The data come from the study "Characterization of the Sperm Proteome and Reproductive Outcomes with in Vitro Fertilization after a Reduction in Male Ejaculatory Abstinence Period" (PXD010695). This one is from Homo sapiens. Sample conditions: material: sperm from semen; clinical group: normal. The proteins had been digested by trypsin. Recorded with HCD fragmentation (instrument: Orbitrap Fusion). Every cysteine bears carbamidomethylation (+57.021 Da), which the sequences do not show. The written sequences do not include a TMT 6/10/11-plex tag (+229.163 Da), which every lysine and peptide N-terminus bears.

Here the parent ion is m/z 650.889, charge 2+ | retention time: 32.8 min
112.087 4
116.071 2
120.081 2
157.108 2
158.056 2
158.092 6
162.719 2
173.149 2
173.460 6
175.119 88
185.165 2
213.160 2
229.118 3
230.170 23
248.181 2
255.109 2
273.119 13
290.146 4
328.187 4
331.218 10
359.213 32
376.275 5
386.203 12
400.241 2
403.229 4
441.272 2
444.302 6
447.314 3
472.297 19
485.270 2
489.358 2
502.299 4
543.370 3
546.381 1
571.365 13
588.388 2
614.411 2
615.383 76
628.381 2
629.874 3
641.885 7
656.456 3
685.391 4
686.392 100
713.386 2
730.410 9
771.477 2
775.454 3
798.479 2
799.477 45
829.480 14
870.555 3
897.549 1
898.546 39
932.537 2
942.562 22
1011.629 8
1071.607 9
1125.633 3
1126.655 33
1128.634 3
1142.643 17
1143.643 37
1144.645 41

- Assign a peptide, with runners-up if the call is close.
  EIVDLVLDR
Reliability: secure

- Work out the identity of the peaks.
  686.392 [b4], 175.119 [y1], 615.383 [y5], 799.477 [b5], 898.546 [b6], 1126.655 [b8], 359.213 [b1], 230.170 [intact tag], 942.562 [y8], 472.297 [b2], 829.480 [y7], 571.365 [b3], 273.119 [y2-NH3], 386.203 [y3-NH3], 331.218 [a1], 730.410 [y6], 1011.629 [b7], 641.885 [p-H2O(2+)], 158.092 [y1-NH3], 444.302 [a2], 290.146 [y2], 502.299 [y4], 328.187 [IVD internal], 112.087 [imm R-NH3], 403.229 [y3], 543.370 [a3], 229.118 [DL internal], 870.555 [a6], 441.272 [IVDL internal], 213.160 [IV internal], 713.386 [y6-NH3], 485.270 [y4-NH3], 157.108 [y1-H2O], 771.477 [a5], 185.165 [IV-CO internal]

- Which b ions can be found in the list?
  b1, b2, b3, b4, b5, b6, b7 and b8.

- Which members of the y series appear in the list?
  y1, y2, y3, y4, y5, y6, y7 and y8.

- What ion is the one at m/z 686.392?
  At m/z 686.392 the ion is b4, which denotes the first 4 residues (EIVD), charge 1+.

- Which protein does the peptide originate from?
  Tubulin alpha-3C chain (TUBA3C, P0DPH7), residues 113 to 121 (not unique: other genes encoding it, 1).